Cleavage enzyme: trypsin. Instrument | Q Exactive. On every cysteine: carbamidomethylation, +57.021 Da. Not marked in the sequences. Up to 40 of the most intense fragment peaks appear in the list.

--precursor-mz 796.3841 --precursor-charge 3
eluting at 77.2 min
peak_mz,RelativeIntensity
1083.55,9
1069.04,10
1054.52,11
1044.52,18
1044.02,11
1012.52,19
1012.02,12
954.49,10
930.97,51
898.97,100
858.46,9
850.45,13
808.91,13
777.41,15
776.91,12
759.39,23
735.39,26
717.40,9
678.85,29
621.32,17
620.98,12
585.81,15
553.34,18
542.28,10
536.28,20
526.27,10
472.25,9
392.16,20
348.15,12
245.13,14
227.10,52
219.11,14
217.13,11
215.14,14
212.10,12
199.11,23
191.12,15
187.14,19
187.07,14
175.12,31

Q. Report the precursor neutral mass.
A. From (m/z − 1.00728) × 3 we get 2386.130 Da.

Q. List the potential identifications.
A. ADGGPEPFM(+15.99)IWVGAPEGESIRR
Confidence: firm
Other possibilities: none

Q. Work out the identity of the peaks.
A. y16-CH4SO++ at 898.97; y16++ at 930.97; y1+ at 175.12; y12++ at 678.85; y13++ at 735.39; y10++ at 536.28; int PFM(+15.99) at 392.16; y18-CH4SO++ isotope at 1012.52; y18++ isotope at 1044.52; y11++ at 585.81; y14-CH4SO++ isotope at 777.41; b2+ at 187.07; y14++ at 808.91; y14-CH4SO++ at 776.91; y18-CH4SO++ at 1012.02; int GGP at 212.10; y18++ at 1044.02; y10-NH3+ at 1054.52; y8++ at 472.25; y6+ at 717.40